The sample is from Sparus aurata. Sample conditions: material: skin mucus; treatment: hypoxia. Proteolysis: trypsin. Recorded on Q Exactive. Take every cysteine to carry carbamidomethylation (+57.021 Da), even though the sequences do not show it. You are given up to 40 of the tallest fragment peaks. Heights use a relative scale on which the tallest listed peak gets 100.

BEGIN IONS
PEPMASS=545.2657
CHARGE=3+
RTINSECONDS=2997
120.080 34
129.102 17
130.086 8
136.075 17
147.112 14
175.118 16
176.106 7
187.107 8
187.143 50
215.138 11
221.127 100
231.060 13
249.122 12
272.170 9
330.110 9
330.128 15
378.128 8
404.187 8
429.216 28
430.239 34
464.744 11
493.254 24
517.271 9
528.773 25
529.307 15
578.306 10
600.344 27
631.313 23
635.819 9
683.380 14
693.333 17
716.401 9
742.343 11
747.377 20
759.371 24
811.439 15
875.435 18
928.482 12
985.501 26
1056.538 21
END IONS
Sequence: TFDDVAGPDDRLNAK (confident, 99%)
Mods: none | Monoisotopic mass: 1632.7744 Da | Intensity explained: 51% | Protein match: Calpain 12 (capn12, A0A671VZW4) | Position in protein: 576-590 | Observed mass: 1632.775 Da | Order taken from the database: T1-F2, P8-D9, D10-A14
Interpreted peaks: 120.080 imm. F; 129.102 y(1)-H2O; 130.086 y(1)-NH3; 147.112 y(1); 221.127 a(2); 231.060 internal DD; 249.122 b(2); 330.128 internal DDV; 378.128 internal FDD; 464.744 y(8)^2; 493.254 y(9)^2; 528.773 y(10)^2; 578.306 y(11)^2; 635.819 y(12)^2; 693.333 y(13)^2; 716.401 y(6); 928.482 y(8); 985.501 y(9); 1056.538 y(10)